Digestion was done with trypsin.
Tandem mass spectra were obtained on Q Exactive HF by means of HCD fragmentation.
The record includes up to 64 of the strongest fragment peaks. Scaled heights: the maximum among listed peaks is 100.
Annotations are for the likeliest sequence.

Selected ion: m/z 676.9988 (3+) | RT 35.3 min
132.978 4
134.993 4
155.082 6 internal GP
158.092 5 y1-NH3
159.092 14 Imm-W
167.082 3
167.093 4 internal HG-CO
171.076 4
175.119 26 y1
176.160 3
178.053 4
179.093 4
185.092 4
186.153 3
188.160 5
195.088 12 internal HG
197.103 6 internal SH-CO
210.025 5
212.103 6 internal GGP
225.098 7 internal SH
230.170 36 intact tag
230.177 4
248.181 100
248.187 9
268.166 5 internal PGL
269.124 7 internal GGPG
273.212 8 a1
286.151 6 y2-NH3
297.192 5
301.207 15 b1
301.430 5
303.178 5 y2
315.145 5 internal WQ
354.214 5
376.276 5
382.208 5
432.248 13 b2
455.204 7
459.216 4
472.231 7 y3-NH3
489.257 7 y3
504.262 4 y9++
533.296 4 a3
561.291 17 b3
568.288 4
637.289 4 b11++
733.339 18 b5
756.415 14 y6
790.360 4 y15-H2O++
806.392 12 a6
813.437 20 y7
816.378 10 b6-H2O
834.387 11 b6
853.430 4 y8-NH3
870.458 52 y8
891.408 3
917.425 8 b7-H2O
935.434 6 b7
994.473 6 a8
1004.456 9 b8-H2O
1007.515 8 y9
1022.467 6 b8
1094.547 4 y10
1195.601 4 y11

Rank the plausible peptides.
[TMT6plex]-AMEDGTTSHGGPGLWQR - firm, 99%

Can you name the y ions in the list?
y1, y2, y3, y6, y7, y8, y9, y10 and y11.

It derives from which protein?
RIKEN cDNA 4933427D14 gene (4933427D14Rik, A0A0N4SUT6), residues 337 to 353.

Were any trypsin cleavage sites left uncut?
No, none.